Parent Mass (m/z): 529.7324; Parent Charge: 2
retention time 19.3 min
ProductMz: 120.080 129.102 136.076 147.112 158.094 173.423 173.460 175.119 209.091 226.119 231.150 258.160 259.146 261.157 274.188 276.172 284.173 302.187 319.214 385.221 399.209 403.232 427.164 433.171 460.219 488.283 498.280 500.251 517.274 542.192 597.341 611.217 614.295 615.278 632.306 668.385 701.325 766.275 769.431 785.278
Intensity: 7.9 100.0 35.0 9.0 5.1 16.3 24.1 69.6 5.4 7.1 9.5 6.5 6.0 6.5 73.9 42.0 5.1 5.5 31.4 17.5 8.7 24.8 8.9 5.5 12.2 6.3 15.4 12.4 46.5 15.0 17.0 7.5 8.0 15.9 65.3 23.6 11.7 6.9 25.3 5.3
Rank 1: KFC[Trioxidation]DNEVR
Estimated confidence: 90%
Other contenders: nothing close
PTMs: trioxidation on C3 | Monoisotopic mass: 1057.4499 Da | Intensity explained: 53% | Bonds covered: 6 of 7 | Source protein: Acyl-CoA dehydrogenase, C-terminal domain protein (acdA, D5REL3) | Residues: 18-25 | Taxon: Fusobacterium nucleatum
Interpreted peaks: 274.188 -> y2 | 175.119 -> y1 | 632.306 -> y5 | 517.274 -> y4 | 276.172 -> b2 | 403.232 -> y3 | 385.221 -> y3-H2O | 615.278 -> y5-NH3 | 542.192 -> b4 | 500.251 -> y4-NH3 | 427.164 -> b3 | 614.295 -> y5-H2O | 120.080 -> F immonium | 766.275 -> y6-NH3 | 258.160 -> b2-H2O | 259.146 -> b2-NH3 | 785.278 -> b6 | 158.094 -> y1-NH3

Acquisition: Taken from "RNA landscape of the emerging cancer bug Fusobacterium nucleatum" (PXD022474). The sample was prepared from Fusobacterium nucleatum subsp. nucleatum ATCC 23726. Digestion was done with trypsin. Acquired on Orbitrap Fusion with HCD.